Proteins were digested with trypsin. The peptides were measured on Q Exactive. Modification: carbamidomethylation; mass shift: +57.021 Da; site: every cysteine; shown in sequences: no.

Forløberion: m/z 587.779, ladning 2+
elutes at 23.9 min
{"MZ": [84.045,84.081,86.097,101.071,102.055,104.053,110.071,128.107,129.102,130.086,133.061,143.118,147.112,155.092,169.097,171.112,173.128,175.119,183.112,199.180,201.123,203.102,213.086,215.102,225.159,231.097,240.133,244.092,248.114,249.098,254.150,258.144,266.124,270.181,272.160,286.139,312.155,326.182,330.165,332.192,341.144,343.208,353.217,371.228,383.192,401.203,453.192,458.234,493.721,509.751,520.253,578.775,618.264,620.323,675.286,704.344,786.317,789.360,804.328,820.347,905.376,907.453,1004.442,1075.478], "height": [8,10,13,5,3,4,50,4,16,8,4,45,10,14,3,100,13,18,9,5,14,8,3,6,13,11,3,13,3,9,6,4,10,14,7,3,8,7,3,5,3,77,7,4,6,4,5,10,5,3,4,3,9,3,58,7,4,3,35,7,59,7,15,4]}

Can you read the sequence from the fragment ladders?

Precursor m/z 587.779, charge 2+, neutral mass 1173.543 Da.

y series, read from the C-terminus, starting from water plus a proton (19.018):
y1 175.119: +156.101 = R
y3 343.208: +168.089 = a gap that could be A + P
y4 458.234: +115.026 = D
y5 618.264: +160.030 = C(+57.02)
y6 675.286: +57.022 = G
y7 804.328: +129.042 = E
y8 905.376: +101.048 = T
y9 1004.442: +99.066 = V
y10 1075.478: +71.036 = A
Remainder from the last y ion to MH+: 99.07 = V

b series from the N-terminal end, starting value H+ (1.007):
b2 171.112: +170.105 = a gap that could be A + V, or G + L/I
b3 270.181: +99.069 = V
b4 371.228: +101.047 = T

So far the sequence reads VAVTEGCD<168.089>R, with masses in place of the unread parts.

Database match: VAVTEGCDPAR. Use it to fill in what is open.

168.089: PA, 168.090 by calculation
Its calculated mass is 1173.545 Da, and the precursor gives 1173.543.

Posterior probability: 0.99
Ions assigned:
imm(E-18): 84.045
imm(E): 102.055
a2: 143.118
internal PA: 169.097
b2: 171.112
internal VT-28: 173.128
y1: 175.119
internal VT-18: 183.112
internal VT: 201.123
internal TE-28: 203.102
internal DP: 213.086
internal TE: 231.097
internal AVT-18: 254.150
b3: 270.181
internal AVT: 272.160
internal VTE-18: 312.155
y3-17: 326.182
internal VTE: 330.165
y3: 343.208
b4-18: 353.217
b4: 371.228
internal AVTE: 401.203
y8^2: 453.192
y4: 458.234
y9-18^2: 493.721
precursor-18^2: 578.775
y5: 618.264
y6: 675.286
y7-18: 786.317
y7: 804.328
y8: 905.376
y9: 1004.442
y10: 1075.478